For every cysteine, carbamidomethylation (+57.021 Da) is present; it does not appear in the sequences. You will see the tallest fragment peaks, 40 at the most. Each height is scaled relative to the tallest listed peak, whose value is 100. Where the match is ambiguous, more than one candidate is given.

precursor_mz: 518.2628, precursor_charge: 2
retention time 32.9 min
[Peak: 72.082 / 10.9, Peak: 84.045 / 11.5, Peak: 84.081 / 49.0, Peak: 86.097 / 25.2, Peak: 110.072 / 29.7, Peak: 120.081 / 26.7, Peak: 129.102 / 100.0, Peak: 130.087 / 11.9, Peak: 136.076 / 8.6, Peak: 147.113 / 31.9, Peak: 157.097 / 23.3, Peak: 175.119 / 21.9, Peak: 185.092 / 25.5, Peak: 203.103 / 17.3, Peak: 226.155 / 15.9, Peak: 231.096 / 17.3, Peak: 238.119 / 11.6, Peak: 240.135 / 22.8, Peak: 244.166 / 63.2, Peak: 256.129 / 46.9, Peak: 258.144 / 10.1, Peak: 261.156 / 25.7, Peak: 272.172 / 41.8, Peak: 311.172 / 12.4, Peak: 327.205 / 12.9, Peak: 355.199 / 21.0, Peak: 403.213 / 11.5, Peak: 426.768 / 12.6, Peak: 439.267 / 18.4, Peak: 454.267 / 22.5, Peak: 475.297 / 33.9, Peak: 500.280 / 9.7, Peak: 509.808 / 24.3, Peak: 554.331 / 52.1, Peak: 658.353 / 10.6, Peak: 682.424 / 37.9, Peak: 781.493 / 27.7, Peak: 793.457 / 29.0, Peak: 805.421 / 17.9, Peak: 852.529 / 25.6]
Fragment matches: 84.045 (E-H2O immonium), 84.081 (K-NH3 immonium), 120.081 (F immonium), 175.119 (y1), 203.103 (a2), 231.096 (b2), 272.172 (y2), 403.213 (y6^2+), 658.353 (y5), 805.421 (y6)
Ranked matches:
#1 TEFEKEPR (99%)
Formula: C45H70N12O16 | Precursor error: +7.5 ppm | Share of listed intensity explained: 22% | Bonds covered: 4 of 7 | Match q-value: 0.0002 | Protein's organism: Homo sapiens | Order taken from the database: T1-E2, E4-E6

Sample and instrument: Source species: Homo sapiens. Whole cell lysates pulled down with anti-Flag affinity gel; eluates run on SDS-PAGE, Coomassie-stained, all bands excised and in-gel digested; LC-MS/MS on Q Exactive HF; proteins searched against human UniProt at 1% FDR. Recorded for this sample: material: cells; extract: anti-Flag immunoprecipitation. Proteins were cut into peptides with trypsin. How were the spectra acquired? On Q Exactive HF, using HCD.